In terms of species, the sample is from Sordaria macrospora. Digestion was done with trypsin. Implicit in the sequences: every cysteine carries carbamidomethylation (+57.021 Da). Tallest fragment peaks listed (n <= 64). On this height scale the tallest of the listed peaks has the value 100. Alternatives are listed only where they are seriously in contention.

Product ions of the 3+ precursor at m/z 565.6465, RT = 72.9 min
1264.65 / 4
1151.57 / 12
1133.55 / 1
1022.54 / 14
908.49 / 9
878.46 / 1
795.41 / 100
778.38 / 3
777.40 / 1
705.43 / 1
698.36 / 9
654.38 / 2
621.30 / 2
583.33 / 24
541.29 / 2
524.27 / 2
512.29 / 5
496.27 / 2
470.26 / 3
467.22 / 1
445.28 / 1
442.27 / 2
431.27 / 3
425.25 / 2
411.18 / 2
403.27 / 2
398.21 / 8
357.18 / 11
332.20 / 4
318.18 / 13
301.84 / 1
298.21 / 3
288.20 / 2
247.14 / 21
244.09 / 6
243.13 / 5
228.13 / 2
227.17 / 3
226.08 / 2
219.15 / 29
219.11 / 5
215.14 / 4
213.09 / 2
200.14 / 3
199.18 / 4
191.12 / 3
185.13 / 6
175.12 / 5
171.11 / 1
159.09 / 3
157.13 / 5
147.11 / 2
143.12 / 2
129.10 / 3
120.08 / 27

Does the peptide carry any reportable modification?
No, none.

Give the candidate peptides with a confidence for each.
VFALLENLPDASHLR
Certainty: 0.99
Next best: none in contention

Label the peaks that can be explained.
157.13 → int AL-CO
175.12 → y1
185.13 → int AL
191.12 → int FA-CO
199.18 → int LL-CO
200.14 → int NL-CO
213.09 → int PD
215.14 → int LE-CO
219.11 → int FA
219.15 → a2
226.08 → int EN-H2O
227.17 → int LL
228.13 → int NL
243.13 → int LE
244.09 → int EN
247.14 → b2
288.20 → y2
298.21 → int ALL
318.18 → b3
332.20 → int FAL
357.18 → int LEN
398.21 → y7²⁺
403.27 → a4
431.27 → b4
445.28 → int FALL
470.26 → int LLEN
512.29 → y4
583.33 → y5
621.30 → int PDASHL
698.36 → y6
777.40 → y7-H2O
778.38 → y7-NH3
795.41 → y7
908.49 → y8
1022.54 → y9
1151.57 → y10

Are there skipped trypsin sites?
The peptide contains none.